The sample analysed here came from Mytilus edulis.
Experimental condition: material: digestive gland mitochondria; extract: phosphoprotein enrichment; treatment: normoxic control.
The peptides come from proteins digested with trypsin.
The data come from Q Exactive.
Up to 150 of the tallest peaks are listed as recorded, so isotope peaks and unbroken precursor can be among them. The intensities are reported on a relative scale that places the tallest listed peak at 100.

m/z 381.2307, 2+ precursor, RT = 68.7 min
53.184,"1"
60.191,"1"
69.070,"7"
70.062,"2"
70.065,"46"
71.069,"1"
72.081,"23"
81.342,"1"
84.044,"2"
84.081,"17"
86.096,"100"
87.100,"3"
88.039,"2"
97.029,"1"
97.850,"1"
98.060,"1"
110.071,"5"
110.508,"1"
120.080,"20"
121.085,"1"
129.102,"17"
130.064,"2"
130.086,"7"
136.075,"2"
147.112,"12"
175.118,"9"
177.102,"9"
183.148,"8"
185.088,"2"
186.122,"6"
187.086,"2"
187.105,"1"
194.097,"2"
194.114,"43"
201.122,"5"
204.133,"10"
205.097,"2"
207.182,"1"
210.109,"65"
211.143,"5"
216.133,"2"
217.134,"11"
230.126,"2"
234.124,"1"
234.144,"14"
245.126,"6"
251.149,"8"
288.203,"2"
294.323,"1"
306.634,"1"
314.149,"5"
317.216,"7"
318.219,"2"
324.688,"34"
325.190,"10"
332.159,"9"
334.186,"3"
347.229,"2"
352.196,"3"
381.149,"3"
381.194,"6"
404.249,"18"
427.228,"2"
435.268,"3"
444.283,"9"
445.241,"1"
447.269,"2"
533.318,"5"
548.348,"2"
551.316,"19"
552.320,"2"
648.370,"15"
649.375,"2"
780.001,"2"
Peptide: IPFSLGK (prob. 98%)
Mods: none; Calculated mass: 760.4483 Da; Mass error: -1.9 ppm; Cleavages seen: 6 of 6; Observed mass: 760.447 Da; Residues whose order the peaks leave open: none
Identified fragments: {"147.112": "y1", "204.133": "y2", "317.216": "y3", "404.249": "y4", "551.316": "y5", "648.370": "y6", "324.688": "y6^2", "211.143": "b2", "445.241": "b4", "129.102": "y1-18", "130.086": "y1-17", "186.122": "y2-18", "187.105": "y2-17", "194.114": "y4-17^2", "427.228": "b4-18", "183.148": "a2", "201.122": "int. SL", "217.134": "int. PF-28", "245.126": "int. PF", "314.149": "int. PFS-18", "332.159": "int. PFS", "70.065": "imm. P", "84.081": "imm. K-17", "86.096": "imm. L/I", "120.080": "imm. F", "71.069": "imm. P+i", "87.100": "imm. L/I+i", "121.085": "imm. F+i", "318.219": "y3+i", "325.190": "y6^2+i", "552.320": "y5+i", "649.375": "y6+i"}